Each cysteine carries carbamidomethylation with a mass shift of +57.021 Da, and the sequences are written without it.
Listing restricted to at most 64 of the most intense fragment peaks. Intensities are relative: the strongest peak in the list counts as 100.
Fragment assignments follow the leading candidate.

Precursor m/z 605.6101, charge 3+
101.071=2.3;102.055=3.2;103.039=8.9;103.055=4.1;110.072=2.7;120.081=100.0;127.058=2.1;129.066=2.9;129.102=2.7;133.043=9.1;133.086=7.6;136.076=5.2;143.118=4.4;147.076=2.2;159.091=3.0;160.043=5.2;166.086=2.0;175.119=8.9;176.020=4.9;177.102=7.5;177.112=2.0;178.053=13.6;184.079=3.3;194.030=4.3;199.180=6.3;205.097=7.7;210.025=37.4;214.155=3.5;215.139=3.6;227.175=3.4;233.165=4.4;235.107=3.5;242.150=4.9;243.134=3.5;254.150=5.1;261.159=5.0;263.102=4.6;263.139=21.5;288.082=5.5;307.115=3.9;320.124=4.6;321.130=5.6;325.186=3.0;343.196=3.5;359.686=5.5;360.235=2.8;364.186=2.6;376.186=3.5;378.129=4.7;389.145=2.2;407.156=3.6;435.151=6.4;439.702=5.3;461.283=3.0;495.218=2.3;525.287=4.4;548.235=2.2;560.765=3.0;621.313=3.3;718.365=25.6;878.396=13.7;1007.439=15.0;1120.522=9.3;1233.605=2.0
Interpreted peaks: 175.119 (y1) | 360.235 (y3) | 461.283 (y4) | 621.313 (y5) | 718.365 (y6) | 359.686 (y6++) | 878.396 (y7) | 439.702 (y7++) | 1007.439 (y8) | 1120.522 (y9) | 560.765 (y9++) | 1233.605 (y10) | 205.097 (b2) | 320.124 (b3) | 435.151 (b4) | 495.218 (y8-H2O++) | 177.102 (a2) | 407.156 (a4) | 199.180 (int LL-CO) | 215.139 (int LE-CO) | 227.175 (int LL) | 233.165 (int FL-CO) | 235.107 (int DF-CO) | 243.134 (int LE) | 261.159 (int FL) | 263.102 (int DF) | 288.082 (int GDD) | 376.186 (int DFL) | 378.129 (int DDF) | 102.055 (imm(E)) | 120.081 (imm(F)) | 133.043 (imm(C(cam)))
Top candidate: FGDDFLLECPCTGKR - high
PTMs: only the fixed ones; Precursor mass error: -2.4 ppm; Share of listed intensity explained: 61%; Cleavages seen: 12 of 14; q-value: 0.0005

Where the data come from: Material from Macrostomum lignano was analysed. Proteins were subjected to digestion with trypsin. These are HCD spectra acquired on Q Exactive.